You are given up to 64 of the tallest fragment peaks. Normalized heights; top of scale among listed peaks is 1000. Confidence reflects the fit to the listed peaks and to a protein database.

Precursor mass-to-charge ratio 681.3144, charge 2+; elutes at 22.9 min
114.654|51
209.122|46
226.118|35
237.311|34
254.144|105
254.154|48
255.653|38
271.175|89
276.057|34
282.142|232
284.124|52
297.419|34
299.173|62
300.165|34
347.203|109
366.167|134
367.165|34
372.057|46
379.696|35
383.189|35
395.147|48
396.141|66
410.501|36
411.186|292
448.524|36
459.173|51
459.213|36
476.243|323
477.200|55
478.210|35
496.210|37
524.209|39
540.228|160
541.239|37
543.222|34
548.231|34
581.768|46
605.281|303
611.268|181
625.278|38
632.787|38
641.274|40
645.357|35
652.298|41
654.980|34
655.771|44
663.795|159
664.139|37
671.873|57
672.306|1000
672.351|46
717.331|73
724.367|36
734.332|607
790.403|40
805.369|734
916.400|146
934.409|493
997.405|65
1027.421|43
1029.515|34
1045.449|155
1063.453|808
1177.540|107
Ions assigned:
* 347.203 = y3
* 476.243 = y4
* 734.332 = y6
* 805.369 = y7
* 934.409 = y8
* 1063.453 = y9
* 299.173 = b2
* 916.400 = y8-H2O
* 1045.449 = y9-H2O
* 282.142 = b2-NH3
* 411.186 = b3-NH3
* 540.228 = b4-NH3
* 611.268 = b5-NH3
* 997.405 = b8-H2O
* 271.175 = a2
* 672.306 = precursor-H2O++
* 459.173 = int. EEAE
Sequence: (+57.02)-QLEEAEEEATR, probability 25%

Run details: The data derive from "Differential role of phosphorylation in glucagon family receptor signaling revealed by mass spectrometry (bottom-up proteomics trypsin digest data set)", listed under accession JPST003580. This sample is of Homo sapiens origin. Protease used: trypsin.